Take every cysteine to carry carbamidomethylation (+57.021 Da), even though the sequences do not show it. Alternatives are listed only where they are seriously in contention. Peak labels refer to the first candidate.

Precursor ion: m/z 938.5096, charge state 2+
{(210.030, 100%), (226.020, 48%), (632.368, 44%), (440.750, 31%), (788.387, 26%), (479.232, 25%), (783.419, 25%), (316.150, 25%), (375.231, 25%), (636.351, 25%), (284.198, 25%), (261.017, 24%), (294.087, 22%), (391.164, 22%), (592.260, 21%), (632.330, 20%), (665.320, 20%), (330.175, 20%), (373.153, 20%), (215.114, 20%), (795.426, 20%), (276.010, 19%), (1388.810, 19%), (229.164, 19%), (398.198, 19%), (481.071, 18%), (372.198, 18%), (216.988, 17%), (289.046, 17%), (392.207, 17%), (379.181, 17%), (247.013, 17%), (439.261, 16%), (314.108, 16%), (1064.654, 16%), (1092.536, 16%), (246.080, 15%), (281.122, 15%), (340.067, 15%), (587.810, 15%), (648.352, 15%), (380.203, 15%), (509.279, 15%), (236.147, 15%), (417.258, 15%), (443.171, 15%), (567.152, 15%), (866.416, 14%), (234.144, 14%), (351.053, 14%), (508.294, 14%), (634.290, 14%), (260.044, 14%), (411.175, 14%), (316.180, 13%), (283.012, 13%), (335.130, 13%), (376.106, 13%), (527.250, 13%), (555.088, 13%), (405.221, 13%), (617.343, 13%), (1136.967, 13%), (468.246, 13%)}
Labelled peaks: 234.144 (y2), 632.368 (y6), 795.426 (y7)
Suggested sequence: LDTGPIGNSLLYPTSLSK (60%)

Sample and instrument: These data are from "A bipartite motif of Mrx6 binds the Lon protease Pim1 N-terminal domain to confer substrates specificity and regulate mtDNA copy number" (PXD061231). Derived from Saccharomyces cerevisiae. Experimental condition: material: mitochondria. Protease: trypsin. The instrument in this experiment was impact II. Fragments with a clear isotope pattern were recalculated as singly charged ions.